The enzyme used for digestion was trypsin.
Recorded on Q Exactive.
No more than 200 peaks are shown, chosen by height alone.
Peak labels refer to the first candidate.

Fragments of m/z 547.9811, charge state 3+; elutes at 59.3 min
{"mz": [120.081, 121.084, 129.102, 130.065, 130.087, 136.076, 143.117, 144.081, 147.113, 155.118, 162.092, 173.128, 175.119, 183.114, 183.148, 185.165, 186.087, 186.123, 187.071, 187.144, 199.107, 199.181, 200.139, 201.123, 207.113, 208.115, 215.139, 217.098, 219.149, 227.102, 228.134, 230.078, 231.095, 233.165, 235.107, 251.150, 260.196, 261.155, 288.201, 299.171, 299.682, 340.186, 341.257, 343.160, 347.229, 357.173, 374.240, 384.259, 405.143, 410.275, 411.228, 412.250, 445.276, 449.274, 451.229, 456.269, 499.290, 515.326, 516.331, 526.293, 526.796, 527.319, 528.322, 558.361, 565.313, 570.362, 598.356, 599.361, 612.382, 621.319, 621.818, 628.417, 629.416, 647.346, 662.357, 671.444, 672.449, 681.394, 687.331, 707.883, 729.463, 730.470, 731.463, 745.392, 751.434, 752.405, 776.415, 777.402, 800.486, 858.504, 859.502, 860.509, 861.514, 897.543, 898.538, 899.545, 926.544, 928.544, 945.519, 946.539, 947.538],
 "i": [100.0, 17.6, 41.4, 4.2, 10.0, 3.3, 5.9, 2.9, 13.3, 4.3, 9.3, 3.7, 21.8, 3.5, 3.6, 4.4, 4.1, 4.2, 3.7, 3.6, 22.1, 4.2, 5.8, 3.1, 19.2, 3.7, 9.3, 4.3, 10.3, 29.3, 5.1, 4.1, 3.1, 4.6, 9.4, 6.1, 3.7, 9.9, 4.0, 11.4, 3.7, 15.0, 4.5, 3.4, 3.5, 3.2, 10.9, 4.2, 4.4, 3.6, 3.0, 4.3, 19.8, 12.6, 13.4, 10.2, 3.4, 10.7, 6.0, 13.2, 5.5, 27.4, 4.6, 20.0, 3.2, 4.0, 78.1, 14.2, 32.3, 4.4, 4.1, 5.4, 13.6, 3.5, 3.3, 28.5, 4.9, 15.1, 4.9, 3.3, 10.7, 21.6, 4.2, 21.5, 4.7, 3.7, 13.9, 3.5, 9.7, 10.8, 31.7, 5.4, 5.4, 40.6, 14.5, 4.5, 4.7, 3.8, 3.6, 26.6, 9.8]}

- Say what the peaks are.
  147.113	y1
260.196	y2
374.240	y3
445.276	y4
558.361	y5
671.444	y6
800.486	y7
897.543	y8
449.274	y8^2
341.257	b3
527.319	b5
598.356	b6
299.682	b6^2
745.392	b7
129.102	y1-H2O
130.087	y1-NH3
681.394	b7-CH4SO
570.362	a6
299.171	internal LAN
340.186	internal PEL
405.143	internal DAAM(+15.99)
528.322	b5 13C
599.361	b6 13C
672.449	y6 13C
898.538	y8 13C
899.545	y8 13C2

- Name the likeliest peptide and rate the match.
  KLVDAAM(+15.99)PELLANIK (confidence 0.99)

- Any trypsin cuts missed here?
  The count is 1, after K1.

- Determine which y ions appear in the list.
  y1, y2, y3, y4, y5, y6, y7 and y8.